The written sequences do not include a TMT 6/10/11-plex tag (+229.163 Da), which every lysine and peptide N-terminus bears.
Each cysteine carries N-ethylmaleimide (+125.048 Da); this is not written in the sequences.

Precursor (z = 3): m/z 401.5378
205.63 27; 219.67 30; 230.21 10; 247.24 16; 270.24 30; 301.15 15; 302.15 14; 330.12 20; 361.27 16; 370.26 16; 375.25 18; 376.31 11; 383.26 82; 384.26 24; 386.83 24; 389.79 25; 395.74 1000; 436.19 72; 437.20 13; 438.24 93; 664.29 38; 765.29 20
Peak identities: 436.19 -> y3, 664.29 -> y4, 765.29 -> y5, 383.26 -> y5++, 301.15 -> b1, 438.24 -> b2, 219.67 -> b2++, 270.24 -> b3++, 395.74 -> precursor-H2O+++, 437.20 -> y3 isotope
Top candidate: AHTCFNR, 98%
PTMs: only the fixed ones; Theoretical neutral mass: 1201.5865 Da; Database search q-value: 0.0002

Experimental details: Organism: Mus musculus. Protease: trypsin. Run on LTQ Orbitrap Velos, fragmented with CID. Fragments were measured at unit resolution, so match them within 0.5 m/z.